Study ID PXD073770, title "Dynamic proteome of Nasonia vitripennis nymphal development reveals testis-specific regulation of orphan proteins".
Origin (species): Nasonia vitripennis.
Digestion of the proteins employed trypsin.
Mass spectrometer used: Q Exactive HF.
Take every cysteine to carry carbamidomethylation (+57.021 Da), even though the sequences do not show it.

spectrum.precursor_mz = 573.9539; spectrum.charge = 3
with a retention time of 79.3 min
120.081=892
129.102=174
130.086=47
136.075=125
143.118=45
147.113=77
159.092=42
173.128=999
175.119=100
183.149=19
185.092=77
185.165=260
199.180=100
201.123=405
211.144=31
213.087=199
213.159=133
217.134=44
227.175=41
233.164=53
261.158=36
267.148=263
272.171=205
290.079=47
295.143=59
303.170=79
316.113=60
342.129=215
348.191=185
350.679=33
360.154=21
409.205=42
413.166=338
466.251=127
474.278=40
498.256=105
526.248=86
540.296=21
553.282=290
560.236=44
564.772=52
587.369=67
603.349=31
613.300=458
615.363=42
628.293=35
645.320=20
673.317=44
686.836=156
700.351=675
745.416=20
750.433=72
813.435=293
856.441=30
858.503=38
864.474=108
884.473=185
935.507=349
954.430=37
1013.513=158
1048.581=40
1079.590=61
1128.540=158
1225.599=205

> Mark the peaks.
175.119 → y1 +R
272.171 → y2 +P
466.251 → y4 +GH
553.282 → y5 +S
700.351 → y6 +F
350.679 → y6^2
813.435 → y7 +I
884.473 → y8 +A
1013.513 → y9 +E
1128.540 → y10 +D
564.772 → y10^2
1225.599 → y11 +P
613.300 → y11^2
686.836 → y12^2 +F
201.123 → b2 +SL
348.191 → b3 +F
498.256 → y9-18^2
173.128 → a2
185.092 → internal-PD-28
213.087 → internal-PD
233.164 → internal-LF-28
261.158 → internal-LF
267.148 → internal-FF-28
295.143 → internal-FF
316.113 → internal-DEA
342.129 → internal-PDE
360.154 → internal-FPD
413.166 → internal-PDEA
526.248 → internal-PDEAI
673.317 → internal-PDEAIF
120.081 → immonium F

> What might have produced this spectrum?
1. SLFFPDEAIFSGHPR (confident)
Another precursor seems to contribute: VLANYLLWR, charge 2, m/z 574.34; its peaks: b2 213.159, y3 474.278, y4 587.369, y5 750.433, y6 864.474, y7 935.507